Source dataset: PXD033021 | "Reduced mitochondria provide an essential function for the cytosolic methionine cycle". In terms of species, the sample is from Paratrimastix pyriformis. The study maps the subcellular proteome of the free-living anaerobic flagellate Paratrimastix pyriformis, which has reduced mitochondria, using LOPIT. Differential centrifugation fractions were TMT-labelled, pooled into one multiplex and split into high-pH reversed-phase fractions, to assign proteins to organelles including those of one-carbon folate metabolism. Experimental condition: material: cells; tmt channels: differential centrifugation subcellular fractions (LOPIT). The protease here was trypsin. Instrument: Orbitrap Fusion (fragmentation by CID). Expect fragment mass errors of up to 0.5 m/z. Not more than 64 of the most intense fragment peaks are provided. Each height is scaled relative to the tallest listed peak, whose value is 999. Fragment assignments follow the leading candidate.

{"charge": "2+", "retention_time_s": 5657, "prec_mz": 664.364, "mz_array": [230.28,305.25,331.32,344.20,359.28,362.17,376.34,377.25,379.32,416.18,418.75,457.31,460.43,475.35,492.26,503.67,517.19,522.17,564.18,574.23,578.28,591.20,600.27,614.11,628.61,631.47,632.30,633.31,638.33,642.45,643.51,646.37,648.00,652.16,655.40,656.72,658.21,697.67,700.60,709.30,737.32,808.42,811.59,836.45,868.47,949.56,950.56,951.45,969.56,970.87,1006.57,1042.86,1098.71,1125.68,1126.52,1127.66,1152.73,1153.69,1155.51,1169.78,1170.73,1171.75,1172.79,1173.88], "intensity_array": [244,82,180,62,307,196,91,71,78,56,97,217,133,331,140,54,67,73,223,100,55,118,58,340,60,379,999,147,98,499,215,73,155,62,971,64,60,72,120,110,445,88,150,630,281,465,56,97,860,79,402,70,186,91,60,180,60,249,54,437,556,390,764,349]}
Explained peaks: {"y3 +GFR": 379.32, "y4 +L": 492.26, "y7 +GYV": 811.59, "y8 +G": 868.47, "y9 +T": 969.56, "b1 +[TMT6plex]-E": 359.28, "b2 +T": 460.43, "b3 +G": 517.19, "b4 +G": 574.23, "b5 +Y": 737.32, "b6 +V": 836.45, "b7 +L": 949.56, "b8 +G": 1006.57, "b9 +F": 1153.69, "y2-NH3": 305.25, "y3-NH3": 362.17, "y9-H2O": 951.45, "a1": 331.32, "a9": 1125.68, "precursor-H2O(2+)": 655.40, "b7 iso1": 950.56}
Leading candidate: [TMT6plex]-ETGGYVLGFR
ID confidence: 0.99
Chemical formula: C58[13C]4H95N14[15N]O17; Theoretical neutral mass: 1326.7135 Da; Matched intensity: 41%; Bonds covered: 9 of 9; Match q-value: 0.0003; From protein: Bardet-Biedl syndrome 5 protein (PAPYR_7439, A0ABQ8UEG5); Taxon: Paratrimastix pyriformis; Neutral mass: 1326.713 Da; Residues the ladder does not order: none